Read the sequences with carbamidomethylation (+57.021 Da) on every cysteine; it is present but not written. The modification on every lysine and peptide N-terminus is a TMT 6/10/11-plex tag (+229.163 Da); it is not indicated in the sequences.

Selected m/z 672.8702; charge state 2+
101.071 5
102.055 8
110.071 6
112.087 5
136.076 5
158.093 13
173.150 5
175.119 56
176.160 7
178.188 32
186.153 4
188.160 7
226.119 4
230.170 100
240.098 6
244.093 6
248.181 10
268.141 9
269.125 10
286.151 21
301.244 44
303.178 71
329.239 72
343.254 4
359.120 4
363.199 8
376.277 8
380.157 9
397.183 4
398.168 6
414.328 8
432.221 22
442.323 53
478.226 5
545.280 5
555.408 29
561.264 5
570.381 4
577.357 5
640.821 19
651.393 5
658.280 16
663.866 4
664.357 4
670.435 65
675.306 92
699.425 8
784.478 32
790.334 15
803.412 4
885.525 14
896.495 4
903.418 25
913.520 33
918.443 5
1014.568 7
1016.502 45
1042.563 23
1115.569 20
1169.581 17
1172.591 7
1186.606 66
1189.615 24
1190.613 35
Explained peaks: 175.119 y1 +R, 303.178 y2 +Q, 432.221 y3 +E, 561.264 y4 +E, 675.306 y5 +N, 790.334 y6 +D, 903.418 y7 +L, 1016.502 y8 +I, 329.239 b1 +V, 442.323 b2 +I, 555.408 b3 +L, 670.435 b4 +D, 784.478 b5 +N, 913.520 b6 +E, 1042.563 b7 +E, 158.093 y1-NH3, 286.151 y2-NH3, 658.280 y5-NH3, 896.495 b6-NH3, 301.244 a1, 414.328 a2, 885.525 a6, 1014.568 a7, 663.866 precursor-H2O++, 664.357 precursor-NH3++, 244.093 internal-NE, 359.120 internal-DNE, 101.071 immonium Q, 102.055 immonium E, 112.087 immonium R-NH3, 230.170 intact tag
Putative IDs: {"VILDNEEQR": 0.99}
Elemental formula: C54[13C]4H98N15[15N]O20 | Calculated mass: 1343.7248 Da | Precursor error: +0.8 ppm | Matched intensity: 71% | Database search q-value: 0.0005 | From protein: E3 ubiquitin-protein ligase TRIM22 (TRIM22, Q8IYM9) | Taxon: Homo sapiens | Neutral mass: 1343.726 Da | Residues whose order the peaks leave open: none

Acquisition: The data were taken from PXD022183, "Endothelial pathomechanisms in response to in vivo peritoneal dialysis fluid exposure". Source organism: Homo sapiens. The proteins were cleaved with trypsin. Fragmentation was carried out by HCD, with Q Exactive as the instrument.